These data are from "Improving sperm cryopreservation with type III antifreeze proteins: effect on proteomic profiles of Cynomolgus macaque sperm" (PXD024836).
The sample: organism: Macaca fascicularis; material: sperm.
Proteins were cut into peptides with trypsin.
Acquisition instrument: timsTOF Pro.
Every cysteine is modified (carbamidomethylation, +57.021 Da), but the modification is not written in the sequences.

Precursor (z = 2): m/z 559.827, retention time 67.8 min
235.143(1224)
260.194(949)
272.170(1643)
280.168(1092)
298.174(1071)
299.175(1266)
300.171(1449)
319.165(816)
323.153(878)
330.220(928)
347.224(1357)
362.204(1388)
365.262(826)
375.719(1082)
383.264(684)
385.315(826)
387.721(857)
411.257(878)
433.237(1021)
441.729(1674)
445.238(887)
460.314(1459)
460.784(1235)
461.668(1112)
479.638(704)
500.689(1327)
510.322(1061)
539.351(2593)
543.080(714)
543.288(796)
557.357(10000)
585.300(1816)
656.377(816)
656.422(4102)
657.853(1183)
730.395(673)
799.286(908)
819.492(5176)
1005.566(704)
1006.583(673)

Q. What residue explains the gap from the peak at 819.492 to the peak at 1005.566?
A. The peaks are 186.074 apart, matching tryptophan (W) with residue mass 186.079.

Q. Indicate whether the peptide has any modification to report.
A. No reportable modification.

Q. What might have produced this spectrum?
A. LWYVPLSLK - 99%

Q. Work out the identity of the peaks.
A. y2 260.194 | a2 272.170 | internal PLS 298.174 | b2 300.171 | y3 347.224 | internal PLSL 411.257 | y4 460.314 | y5-H2O 539.351 | y5 557.357 | y6 656.422 | y7 819.492 | y8 1005.566

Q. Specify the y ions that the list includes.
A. y2, y3, y4, y5, y6, y7 and y8.

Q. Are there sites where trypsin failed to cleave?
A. It has none.

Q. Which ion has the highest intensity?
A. m/z 557.357 is identified as y5, representing the last 5 residues (PLSLK), charge 1+.